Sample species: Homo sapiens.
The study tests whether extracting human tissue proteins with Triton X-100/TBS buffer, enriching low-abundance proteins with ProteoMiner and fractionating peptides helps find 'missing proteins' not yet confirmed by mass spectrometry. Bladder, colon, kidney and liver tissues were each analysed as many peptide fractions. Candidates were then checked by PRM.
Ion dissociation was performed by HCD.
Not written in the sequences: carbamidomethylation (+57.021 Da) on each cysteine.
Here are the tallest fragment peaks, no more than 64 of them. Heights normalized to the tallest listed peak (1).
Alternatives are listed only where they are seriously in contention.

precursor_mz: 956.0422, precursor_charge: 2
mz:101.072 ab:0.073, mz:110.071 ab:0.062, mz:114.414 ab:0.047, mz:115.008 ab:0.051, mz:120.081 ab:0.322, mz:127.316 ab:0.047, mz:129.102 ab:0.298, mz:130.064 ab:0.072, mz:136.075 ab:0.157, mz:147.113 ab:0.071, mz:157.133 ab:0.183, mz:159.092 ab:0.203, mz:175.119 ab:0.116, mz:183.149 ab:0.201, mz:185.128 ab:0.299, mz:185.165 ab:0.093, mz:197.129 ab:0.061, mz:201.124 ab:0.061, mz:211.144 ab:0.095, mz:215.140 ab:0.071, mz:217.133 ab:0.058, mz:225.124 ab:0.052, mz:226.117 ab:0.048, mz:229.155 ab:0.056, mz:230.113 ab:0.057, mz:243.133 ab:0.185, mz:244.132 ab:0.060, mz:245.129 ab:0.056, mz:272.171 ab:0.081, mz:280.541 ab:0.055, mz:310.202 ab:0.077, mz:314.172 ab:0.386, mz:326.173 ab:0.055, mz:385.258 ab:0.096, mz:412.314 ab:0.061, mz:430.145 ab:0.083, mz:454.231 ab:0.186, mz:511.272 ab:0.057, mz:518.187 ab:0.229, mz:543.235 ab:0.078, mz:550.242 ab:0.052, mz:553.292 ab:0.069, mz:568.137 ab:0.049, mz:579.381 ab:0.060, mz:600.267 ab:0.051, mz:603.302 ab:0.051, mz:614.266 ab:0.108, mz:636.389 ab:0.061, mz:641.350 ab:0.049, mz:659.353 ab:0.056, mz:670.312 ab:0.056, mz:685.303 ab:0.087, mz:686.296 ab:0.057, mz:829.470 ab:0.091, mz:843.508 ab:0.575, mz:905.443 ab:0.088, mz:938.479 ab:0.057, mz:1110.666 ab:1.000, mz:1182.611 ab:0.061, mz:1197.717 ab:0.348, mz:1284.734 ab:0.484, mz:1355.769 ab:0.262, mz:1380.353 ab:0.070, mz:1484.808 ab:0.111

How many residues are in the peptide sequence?
Length: 18 residues.

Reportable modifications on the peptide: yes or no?
No reportable modification.

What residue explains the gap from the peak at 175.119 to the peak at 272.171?
The residue matching the gap of 97.052 is proline (P), residue mass 97.053.

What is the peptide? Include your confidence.
ALELEASSPAVPFTIIPR
Match probability: 0.90

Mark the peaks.
175.119 = y1, 272.171 = y2, 385.258 = y3, 843.508 = y7, 1110.666 = y10, 1284.734 = y12, 1355.769 = y13, 1484.808 = y14, 185.128 = b2, 314.172 = b3, 157.133 = a2, 183.149 = internal IP-CO, 197.129 = internal VP, 211.144 = internal IP, 215.140 = internal TI, 217.133 = internal PF-CO, 225.124 = internal LE-H2O, 243.133 = internal LE, 245.129 = internal PF, 120.081 = immonium F

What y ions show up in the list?
y1, y2, y3, y7, y10, y12, y13 and y14.